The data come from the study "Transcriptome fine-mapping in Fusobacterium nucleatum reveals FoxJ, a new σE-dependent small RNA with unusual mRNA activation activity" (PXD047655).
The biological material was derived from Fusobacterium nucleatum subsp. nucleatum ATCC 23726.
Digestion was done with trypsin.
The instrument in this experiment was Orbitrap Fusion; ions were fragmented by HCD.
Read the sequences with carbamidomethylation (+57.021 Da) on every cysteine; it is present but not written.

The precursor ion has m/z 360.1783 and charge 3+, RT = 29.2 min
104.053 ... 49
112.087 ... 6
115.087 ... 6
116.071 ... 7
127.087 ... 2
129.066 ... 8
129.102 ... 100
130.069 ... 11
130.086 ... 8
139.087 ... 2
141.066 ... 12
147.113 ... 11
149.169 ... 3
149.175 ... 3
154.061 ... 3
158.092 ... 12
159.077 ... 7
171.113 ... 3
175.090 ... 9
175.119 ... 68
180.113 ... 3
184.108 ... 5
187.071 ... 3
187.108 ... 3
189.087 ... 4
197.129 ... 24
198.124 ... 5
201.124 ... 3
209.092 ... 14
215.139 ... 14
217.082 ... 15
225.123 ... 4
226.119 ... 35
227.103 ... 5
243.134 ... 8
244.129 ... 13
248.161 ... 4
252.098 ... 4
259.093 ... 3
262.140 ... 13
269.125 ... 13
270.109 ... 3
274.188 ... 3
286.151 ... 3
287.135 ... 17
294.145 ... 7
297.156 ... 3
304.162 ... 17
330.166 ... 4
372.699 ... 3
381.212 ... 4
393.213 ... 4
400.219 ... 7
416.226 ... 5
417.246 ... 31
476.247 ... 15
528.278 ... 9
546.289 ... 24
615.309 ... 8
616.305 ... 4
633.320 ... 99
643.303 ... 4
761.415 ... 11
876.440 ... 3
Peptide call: MADKSEIER
Probability: 0.99
Mods: none
Formula: C43H75N13O17S
Monoisotopic mass: 1077.5125 Da
Error: +0.6 ppm
Intensity explained: 56%
Cleavages seen: 7 of 8
From protein: Peptidase C26 (HMPREF0397_0372, D5RAY7)
Observed mass: 1077.513 Da
Order taken from the database: M1-A2
Fragment annotation: 104.053 = imm(M) | 112.087 = imm(R-NH3) | 158.092 = y(1)-NH3 | 159.077 = internal-AD-CO | 175.090 = a(2) | 175.119 = y(1) | 187.071 = internal-AD | 189.087 = internal-SE-CO | 215.139 = internal-EI-CO | 217.082 = internal-SE | 225.123 = internal-EI-H2O | 243.134 = internal-EI | 244.129 = internal-DK | 286.151 = y(2)-H2O | 287.135 = y(2)-NH3 | 304.162 = y(2) | 330.166 = internal-SEI | 372.699 = y(6)-NH3²⁺ | 381.212 = y(6)²⁺ | 400.219 = y(3)-NH3 | 417.246 = y(3) | 528.278 = y(4)-H2O | 546.289 = y(4) | 615.309 = y(5)-H2O | 633.320 = y(5) | 761.415 = y(6) | 876.440 = y(7)